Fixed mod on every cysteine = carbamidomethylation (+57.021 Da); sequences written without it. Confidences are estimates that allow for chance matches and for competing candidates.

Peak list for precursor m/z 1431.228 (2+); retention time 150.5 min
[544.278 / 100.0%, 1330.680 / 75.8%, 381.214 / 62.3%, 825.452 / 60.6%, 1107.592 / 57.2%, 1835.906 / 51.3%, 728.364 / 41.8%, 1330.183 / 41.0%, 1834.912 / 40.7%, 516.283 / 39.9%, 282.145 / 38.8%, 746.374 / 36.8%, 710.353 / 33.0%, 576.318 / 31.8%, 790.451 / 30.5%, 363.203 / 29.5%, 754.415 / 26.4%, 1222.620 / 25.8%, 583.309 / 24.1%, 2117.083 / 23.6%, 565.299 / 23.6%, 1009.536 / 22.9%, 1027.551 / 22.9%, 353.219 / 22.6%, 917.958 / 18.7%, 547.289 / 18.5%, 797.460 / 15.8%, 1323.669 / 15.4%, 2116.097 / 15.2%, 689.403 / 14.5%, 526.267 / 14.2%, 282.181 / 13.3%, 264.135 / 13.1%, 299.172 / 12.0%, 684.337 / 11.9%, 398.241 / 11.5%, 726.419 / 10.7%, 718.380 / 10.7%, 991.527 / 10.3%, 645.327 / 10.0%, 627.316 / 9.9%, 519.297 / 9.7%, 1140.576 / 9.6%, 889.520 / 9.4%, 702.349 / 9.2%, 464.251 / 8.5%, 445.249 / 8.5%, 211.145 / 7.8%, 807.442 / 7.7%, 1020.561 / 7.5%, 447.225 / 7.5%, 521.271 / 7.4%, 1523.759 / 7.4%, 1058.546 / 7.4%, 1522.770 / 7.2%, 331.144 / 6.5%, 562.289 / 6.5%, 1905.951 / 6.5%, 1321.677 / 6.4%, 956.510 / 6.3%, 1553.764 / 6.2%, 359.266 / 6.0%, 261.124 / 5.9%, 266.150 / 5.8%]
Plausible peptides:
  TTPPSVYPLAPGSAAQTN[+0.9840]SMVTLGCLVK (confidence 99%)
Modified residues: deamidation on N18
Elemental formula: C125H205N31O41S2
Theoretical neutral mass: 2860.4351 Da
Explained intensity: 69%
Cleavages seen: 16 of 27
Neutral mass: 2860.441 Da
Residues whose order the peaks leave open: P3-V6, P8-L9, P11-A14, A15-Q16, L26-K28
Annotated peaks:
211.15 internal PL
261.12 internal YP
282.15 b3-H2O
282.18 internal PLA
331.14 internal LGC
359.27 y3
381.21 internal PPSV
445.25 internal YPLA
447.23 internal PSVY
519.30 y4
544.28 internal PPSVY
565.30 b6-H2O
576.32 y5
583.31 b6
689.40 y6
718.38 a7
728.36 b7-H2O
746.37 b7
790.45 y7
889.52 y8
917.96 y18++
956.51 b9
1009.54 b10-H2O
1020.56 y9
1027.55 b10
1058.55 y21++
1107.59 y10
1222.62 y11
1321.68 b14-H2O
1323.67 y12
1330.18 y26++
1330.68 y26++ isotope
1522.77 y14
1834.91 y18
1835.91 y18 isotope
1905.95 y19
2116.10 y21
2117.08 y21 isotope

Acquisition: Digestion was done with trypsin. Setup: Q Exactive HF, HCD.